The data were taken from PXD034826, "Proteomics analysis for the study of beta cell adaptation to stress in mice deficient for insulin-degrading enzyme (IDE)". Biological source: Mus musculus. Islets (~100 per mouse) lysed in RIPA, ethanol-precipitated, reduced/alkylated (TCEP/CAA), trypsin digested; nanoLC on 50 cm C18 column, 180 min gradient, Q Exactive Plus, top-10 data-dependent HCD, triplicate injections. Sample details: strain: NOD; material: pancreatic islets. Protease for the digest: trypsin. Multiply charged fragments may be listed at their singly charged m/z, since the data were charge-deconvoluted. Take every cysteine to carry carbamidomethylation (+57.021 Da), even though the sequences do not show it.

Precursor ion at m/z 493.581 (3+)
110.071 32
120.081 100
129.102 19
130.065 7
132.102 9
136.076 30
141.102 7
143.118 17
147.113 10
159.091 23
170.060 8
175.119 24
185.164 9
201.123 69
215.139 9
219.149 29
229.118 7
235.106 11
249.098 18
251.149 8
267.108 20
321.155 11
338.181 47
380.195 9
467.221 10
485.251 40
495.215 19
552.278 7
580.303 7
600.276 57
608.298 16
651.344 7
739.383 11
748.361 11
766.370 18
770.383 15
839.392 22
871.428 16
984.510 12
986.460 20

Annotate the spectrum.
110.071 [imm(H)] | 120.081 [imm(F)] | 136.076 [imm(Y)] | 175.119 [y(1)] | 201.123 [a(2)] | 215.139 [LT internal] | 229.118 [b(2)] | 249.098 [EH-H2O internal] | 251.149 [HL internal] | 267.108 [EH internal] | 321.155 [y(2)-NH3] | 338.181 [y(2)] | 467.221 [a(4)] | 485.251 [y(3)] | 495.215 [b(4)] | 552.278 [y(9)-H2O++] | 600.276 [y(4)] | 608.298 [b(5)] | 748.361 [b(7)-H2O] | 766.370 [b(7)] | 770.383 [y(6)] | 871.428 [y(7)] | 984.510 [y(8)]

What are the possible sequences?
DIEHLTGLDFYR (very strong)

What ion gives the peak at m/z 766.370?
That peak, m/z 766.370, is b(7): the first 7 residues (DIEHLTG), charge 1+.

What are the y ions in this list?
y1, y2, y3, y4, y6, y7 and y8.

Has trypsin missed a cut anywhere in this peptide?
No missed cleavages.